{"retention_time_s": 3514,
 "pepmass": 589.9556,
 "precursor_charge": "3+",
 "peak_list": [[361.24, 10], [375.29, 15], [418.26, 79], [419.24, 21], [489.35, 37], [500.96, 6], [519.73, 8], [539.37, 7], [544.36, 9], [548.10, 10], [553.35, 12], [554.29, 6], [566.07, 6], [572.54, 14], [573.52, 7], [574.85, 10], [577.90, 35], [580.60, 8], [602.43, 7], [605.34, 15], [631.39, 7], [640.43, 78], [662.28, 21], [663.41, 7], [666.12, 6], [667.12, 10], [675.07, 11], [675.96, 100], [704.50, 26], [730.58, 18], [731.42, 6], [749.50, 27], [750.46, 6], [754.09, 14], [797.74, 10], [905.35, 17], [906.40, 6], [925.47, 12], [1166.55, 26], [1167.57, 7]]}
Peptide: N(+0.98)GSDYSATQIGALAGVSR
Assignment confidence: strong
Calculated monoisotopic mass: 1766.8435 Da
Precursor error: +0.8 ppm
Bond coverage: 10 of 17
Measured neutral mass: 1766.845 Da
Residues whose order the peaks leave open: N1-D4, Y5-S6, A7-Q9, G11-A12
Peak labels: 361.24 -> y3; 418.26 -> y4; 489.35 -> y5; 602.43 -> y6; 730.58 -> y8; 572.54 -> y12++; 375.29 -> b4; 925.47 -> b9; 519.73 -> b10++; 1166.55 -> b12; 640.43 -> b13++; 675.96 -> b14++; 704.50 -> b15++; 754.09 -> b16++; 797.74 -> b17++; 539.37 -> b11-H2O++; 574.85 -> b12-H2O++; 631.39 -> b13-H2O++; 667.12 -> b14-H2O++; 419.24 -> y4 isotope; 731.42 -> y8 isotope; 1167.57 -> b12 isotope

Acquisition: Digestion was done with trypsin. Instrument used: LTQ Orbitrap Velos. Fragmentation used: CID. Fragment masses are of low resolution, good to about 0.5 m/z.